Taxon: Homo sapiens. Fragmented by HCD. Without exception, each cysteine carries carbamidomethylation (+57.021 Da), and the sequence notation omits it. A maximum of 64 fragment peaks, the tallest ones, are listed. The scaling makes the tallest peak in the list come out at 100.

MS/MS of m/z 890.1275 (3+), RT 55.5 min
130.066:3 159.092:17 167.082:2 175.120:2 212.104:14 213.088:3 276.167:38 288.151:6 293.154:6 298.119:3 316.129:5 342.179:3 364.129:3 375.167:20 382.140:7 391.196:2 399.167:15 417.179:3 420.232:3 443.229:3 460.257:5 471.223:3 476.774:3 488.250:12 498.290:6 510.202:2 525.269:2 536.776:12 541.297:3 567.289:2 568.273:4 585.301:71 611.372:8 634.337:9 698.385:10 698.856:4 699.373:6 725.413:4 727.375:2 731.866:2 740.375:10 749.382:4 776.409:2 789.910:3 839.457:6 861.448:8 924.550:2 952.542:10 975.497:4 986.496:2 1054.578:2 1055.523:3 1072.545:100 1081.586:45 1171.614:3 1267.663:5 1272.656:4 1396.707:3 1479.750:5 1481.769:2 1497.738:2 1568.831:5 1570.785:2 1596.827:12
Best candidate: RMPIINNLEWETVPNYLPPDTR [confident, 99%]
Molecular formula: C120H186N32O35S
Monoisotopic mass: 2667.3479 Da
Error: +4.8 ppm
Matched intensity: 91%
Backbone bonds with an ion: 19 of 21
Order not shown by the fragments: R1-M2, P3-I4
Matched peaks: {"159.092": "imm(W)", "175.120": "y1+", "212.104": "int(PN)", "213.088": "int(PD)", "276.167": "y2+", "288.151": "b2+", "293.154": "y5++", "298.119": "int(EW-H2O)", "316.129": "int(EW)", "342.179": "int(INN)", "375.167": "int(PNY)", "391.196": "y3+", "399.167": "int(WET-H2O)", "417.179": "int(WET)", "420.232": "b7++", "471.223": "y4-NH3+", "476.774": "b8++", "488.250": "y4+", "498.290": "b4+", "536.776": "y9++", "541.297": "b9++", "567.289": "y5-H2O+", "568.273": "y5-NH3+", "585.301": "y5+", "611.372": "b5+", "634.337": "b10++", "698.385": "y6+", "698.856": "b11++", "725.413": "b6+", "740.375": "b12-H2O++", "749.382": "b12++", "789.910": "b13-H2O++", "839.457": "b7+", "861.448": "y7+", "924.550": "a8+", "952.542": "b8+", "975.497": "y8+", "1055.523": "y9-NH3+", "1072.545": "y9+", "1081.586": "b9+", "1171.614": "y10+", "1267.663": "b10+", "1272.656": "y11+", "1396.707": "b11+", "1479.750": "b12-H2O+", "1568.831": "a13+", "1596.827": "b13+"}